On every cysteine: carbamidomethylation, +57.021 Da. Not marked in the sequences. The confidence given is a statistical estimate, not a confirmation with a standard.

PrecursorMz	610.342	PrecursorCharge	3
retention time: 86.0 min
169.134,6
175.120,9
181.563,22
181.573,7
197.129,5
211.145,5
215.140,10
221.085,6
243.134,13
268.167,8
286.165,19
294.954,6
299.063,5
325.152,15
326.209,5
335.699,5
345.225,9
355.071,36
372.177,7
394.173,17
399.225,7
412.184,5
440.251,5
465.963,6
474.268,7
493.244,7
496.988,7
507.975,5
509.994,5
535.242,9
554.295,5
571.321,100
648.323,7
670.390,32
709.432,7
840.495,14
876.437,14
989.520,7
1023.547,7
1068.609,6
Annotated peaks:
175.120	y1
345.225	y3
474.268	y4
571.321	y5
286.165	y5++
670.390	y6
335.699	y6++
840.495	y7
1068.609	y9
243.134	b2
372.177	b3
535.242	b4
648.323	b5
876.437	b7
989.520	b8
554.295	y5-NH3
215.140	a2
169.134	internal VP-CO
197.129	internal VP
399.225	internal DLK(+42.01)
Peptide: LEEYLLDLK(+42.01)VPEGLR (prob. 99%)
Molecular formula: C84H137N19O26; Bonds covered: 12 of 14; Protein match: NPC intracellular sterol transporter 1-related protein 1 (NCR1, Q12200); Residues: 525-539; Precursor neutral mass: 1828.004 Da

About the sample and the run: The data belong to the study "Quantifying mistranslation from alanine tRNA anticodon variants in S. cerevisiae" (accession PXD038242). The sample derives from Saccharomyces cerevisiae. Experimental condition: material: cells; medium: medium lacking leucine and uracil. Peptides were produced with trypsin as the protease. The mass spectrometer used was Orbitrap Eclipse, with HCD as the fragmentation method.